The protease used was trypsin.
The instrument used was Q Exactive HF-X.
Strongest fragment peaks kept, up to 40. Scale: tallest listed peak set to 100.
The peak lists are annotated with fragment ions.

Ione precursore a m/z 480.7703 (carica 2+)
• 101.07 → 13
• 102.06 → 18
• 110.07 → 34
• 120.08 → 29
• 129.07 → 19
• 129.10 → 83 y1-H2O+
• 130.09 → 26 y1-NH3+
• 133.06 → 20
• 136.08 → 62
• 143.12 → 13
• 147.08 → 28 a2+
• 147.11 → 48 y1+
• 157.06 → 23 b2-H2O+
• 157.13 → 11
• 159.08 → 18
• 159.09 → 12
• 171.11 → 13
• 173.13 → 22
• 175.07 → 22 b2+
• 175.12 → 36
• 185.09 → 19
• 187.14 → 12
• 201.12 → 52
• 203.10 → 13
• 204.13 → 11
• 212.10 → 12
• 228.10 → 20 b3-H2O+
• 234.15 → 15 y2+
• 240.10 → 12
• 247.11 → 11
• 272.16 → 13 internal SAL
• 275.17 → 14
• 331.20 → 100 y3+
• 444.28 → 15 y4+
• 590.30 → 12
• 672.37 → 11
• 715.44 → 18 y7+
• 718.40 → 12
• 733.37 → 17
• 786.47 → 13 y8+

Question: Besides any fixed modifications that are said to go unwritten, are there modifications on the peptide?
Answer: No modifications to list.

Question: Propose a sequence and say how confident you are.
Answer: {"SSASALLPSK": 0.99}